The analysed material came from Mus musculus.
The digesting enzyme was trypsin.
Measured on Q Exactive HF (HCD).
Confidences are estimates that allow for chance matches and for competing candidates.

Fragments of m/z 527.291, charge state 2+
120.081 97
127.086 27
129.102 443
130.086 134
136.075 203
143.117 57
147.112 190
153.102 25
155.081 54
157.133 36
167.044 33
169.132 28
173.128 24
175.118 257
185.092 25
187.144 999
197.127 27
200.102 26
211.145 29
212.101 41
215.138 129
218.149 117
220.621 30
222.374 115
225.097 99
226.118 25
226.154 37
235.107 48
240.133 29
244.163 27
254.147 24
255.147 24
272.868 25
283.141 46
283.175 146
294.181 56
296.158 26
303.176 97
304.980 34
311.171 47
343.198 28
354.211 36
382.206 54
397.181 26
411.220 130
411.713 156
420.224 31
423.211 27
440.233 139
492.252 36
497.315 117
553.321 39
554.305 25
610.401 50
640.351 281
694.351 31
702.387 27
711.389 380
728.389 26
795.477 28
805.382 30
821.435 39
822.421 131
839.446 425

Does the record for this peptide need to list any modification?
The answer is no.

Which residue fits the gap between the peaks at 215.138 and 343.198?
Taking the difference yields 128.060, in agreement with glutamine (Q), residue mass 128.059.

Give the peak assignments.
175.118 y1 +R; 303.176 y2 +Q; 440.233 y3 +H; 553.321 y4 +L; 640.351 y5 +S; 711.389 y6 +A; 839.446 y7 +Q; 420.224 y7^2; 215.138 b2 +TL; 343.198 b3 +Q; 423.211 y3-NH3; 694.351 y6-NH3; 821.435 y7-H2O; 822.421 y7-NH3; 411.220 y7-H2O^2; 411.713 y7-NH3^2; 197.127 b2-H2O; 187.144 a2; 200.102 internal QA

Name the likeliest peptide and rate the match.
TLQASLHQR, probability 0.99